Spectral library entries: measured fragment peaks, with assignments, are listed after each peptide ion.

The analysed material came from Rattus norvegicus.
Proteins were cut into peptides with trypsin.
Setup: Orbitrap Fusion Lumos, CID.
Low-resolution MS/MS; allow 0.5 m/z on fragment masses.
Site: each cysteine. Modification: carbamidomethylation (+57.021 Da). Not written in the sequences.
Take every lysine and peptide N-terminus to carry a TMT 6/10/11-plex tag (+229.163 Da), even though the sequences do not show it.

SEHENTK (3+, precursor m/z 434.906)
230.24|285
278.22|464
287.38|227
292.22|1698 b3 2+
334.18|149
342.84|2185
348.34|291
351.84|177
356.76|3433 b4 2+
376.25|1204 y1
377.19|253 y1 iso1
385.23|388
399.81|279
401.94|295
402.79|516
404.95|244
413.85|3733 b5 2+
416.93|1010
417.89|210
420.01|257
423.19|1268
425.66|340
426.28|389
429.11|10000
446.22|842 b2
452.84|144
455.32|467
459.19|143
464.36|345 b6 2+
477.26|1337 y2
478.27|179 y2 iso1
573.23|266 y3-H2O
574.13|513
583.25|1997 b3
584.24|333 b3 iso1
591.36|2074 y3
592.34|381 y3 iso1
703.31|141
712.28|177 b4
720.36|301 y4
How sure: 99%

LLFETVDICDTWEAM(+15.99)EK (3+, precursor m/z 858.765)
376.32|3848 y1
505.28|3899 y2
652.36|4058 y3
678.41|1853
712.01|4053
723.41|6860 y4
724.30|2527 y4 iso1
734.42|2321
759.63|2499
760.63|1917
769.03|6758 b11 2+
770.09|2286
774.72|2986
788.49|2157
804.01|6465
805.10|2117
834.44|2142 y5-H2O
837.72|5894
846.72|3706
849.74|3093
852.55|3174 y5
903.68|1962
926.75|2844 b13 2+
932.65|5151 b6
953.31|1901 b14-H2O 2+
960.65|3328
961.92|1940 b14 2+
986.90|2196 y14 2+
1010.47|2556
1016.43|2720
1017.21|10000
1038.62|3813 y6
1047.60|2485 b7
1051.68|2527
1100.28|3770 b16 2+
1101.29|3818
1133.08|1965
1160.75|6548 b8
1161.75|2449 b8 iso1
1231.41|4509
How sure: 99%

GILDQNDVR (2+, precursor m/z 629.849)
257.15|279 y2-NH3
274.19|4692 y2
287.21|360 b1
372.24|373
376.23|188
400.21|679 b2
440.16|185
513.30|681 b3
523.15|216
523.78|1005
530.39|651
539.37|421
555.24|246
556.31|450
579.65|289
591.34|197
597.54|337
598.42|769
607.56|201
608.74|567
611.94|295
613.14|770
614.16|710
617.97|457
621.08|1777 precursor-H2O 2+
623.77|320
668.39|414
669.40|183
746.28|198
756.41|203 b5
768.58|197
818.46|313
859.40|285 y7
883.45|247
985.52|10000 b7
986.61|332 b7 iso1
1046.51|452
1084.57|555 b8
1101.57|237
1102.61|285
How sure: 98%

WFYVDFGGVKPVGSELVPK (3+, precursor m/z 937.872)
416.31|1262 b1
473.34|9663 y2
474.34|1084 y2 iso1
563.35|1621 b2
685.51|1294 y4
726.41|1548 b3
756.51|1730 y10 2+
791.14|1122
825.39|1523 b4
829.60|8813 b10 2+
830.53|1160
873.49|1840
877.36|3196
878.23|1255
902.65|1293
911.31|1054
913.67|1791
919.58|1074
926.07|1857
927.80|2771 b12 2+ or y14-H2O 2+
929.22|1087
940.51|1202 b5
958.56|1370 y7
994.40|2045 y15 2+
1043.90|1758 y16 2+
1064.33|4807 b15 2+
1075.60|1903
1120.90|6323 b16 2+
1154.72|4521 y9
1155.81|2206 y9 iso1
1170.37|10000 b17 2+
1171.20|1724
1198.84|3137 y18 2+
1292.02|1355
1300.68|1611 b9
1301.76|1263 b9 iso1
1327.93|1940
1329.04|4758
1329.87|1304
1399.89|1876
How sure: 99%

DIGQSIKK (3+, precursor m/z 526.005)
230.19|681
345.13|832 b1
367.25|172
376.27|562 y1
423.85|193
430.18|251 a2
458.34|376 b2
460.75|222
467.20|476 y4 2+
474.68|208
493.95|284
504.24|206
508.15|312
511.14|181
515.22|280 b3
516.45|386
517.29|176
519.83|1146 precursor-H2O 3+
520.53|663
559.84|990 y6 2+
589.94|287
600.92|445 b7 2+
607.97|174
609.93|587
616.53|1691 y7 2+
643.49|225 b4
648.60|191
673.95|1600
693.56|193
701.10|197
702.35|695
703.08|303
709.64|1103
710.73|5386
711.51|10000
712.61|182
725.19|201
893.36|190
894.46|263
1267.80|198
How sure: 99%